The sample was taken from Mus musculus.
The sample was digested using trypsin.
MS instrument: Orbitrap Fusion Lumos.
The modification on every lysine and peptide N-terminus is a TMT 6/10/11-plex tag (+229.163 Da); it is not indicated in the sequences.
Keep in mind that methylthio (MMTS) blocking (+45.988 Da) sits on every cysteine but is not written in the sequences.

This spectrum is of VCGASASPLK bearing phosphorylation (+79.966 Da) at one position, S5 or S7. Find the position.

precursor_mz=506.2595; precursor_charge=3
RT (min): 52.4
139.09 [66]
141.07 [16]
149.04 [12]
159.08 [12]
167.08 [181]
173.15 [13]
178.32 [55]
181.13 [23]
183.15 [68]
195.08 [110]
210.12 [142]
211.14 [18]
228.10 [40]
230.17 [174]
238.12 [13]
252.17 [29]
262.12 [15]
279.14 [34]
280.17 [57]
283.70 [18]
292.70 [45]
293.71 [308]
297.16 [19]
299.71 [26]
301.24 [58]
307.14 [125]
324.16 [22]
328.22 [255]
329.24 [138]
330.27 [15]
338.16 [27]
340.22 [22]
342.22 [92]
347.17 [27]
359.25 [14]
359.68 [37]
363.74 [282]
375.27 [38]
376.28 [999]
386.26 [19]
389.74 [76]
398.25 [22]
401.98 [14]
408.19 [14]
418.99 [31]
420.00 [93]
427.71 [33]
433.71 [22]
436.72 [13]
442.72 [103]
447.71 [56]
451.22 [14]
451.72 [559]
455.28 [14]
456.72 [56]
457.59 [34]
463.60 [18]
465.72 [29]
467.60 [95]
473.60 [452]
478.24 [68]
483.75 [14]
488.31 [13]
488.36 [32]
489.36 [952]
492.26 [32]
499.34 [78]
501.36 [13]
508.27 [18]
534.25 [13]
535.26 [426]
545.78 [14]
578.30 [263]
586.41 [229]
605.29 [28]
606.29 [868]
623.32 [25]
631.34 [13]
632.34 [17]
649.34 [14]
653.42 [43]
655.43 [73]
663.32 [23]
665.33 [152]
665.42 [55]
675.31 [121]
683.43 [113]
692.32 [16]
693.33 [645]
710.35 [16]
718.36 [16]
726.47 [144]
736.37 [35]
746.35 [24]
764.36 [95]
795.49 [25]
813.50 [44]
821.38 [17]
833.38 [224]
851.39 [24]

A modification at S7 accounts for b5 at 693.33 and b6 at 764.36, whereas one at S5 does not. The site of modification is S7; the peptide is VCGASAS[+79.9663]PLK.

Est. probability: 99%
Interpreted peaks:
- y1, 376.28
- y2, 489.36
- y3, 586.41
- y3++, 293.71
- b1, 329.24
- b2, 478.24
- b3, 535.26
- b4, 606.29
- b5, 693.33
- b6, 764.36
- y1-NH3, 359.25
- y4-H3PO4, 655.43
- y4-H3PO4++, 328.22
- y5-H3PO4, 726.47
- y5-H3PO4++, 363.74
- y6-H3PO4, 813.50
- y9-H3PO4++, 545.78
- b5-H2O, 675.31
- b6-H2O, 746.35
- b7-H3PO4, 833.38
- a1, 301.24
- a4, 578.30
- a5, 665.33
- a6, 736.37
- precursor-H3PO4+++, 473.60
- int AS-H2O, 141.07
- int AS, 159.08
- int PL-CO, 183.15
- int PL, 211.14
- tag ion, 230.17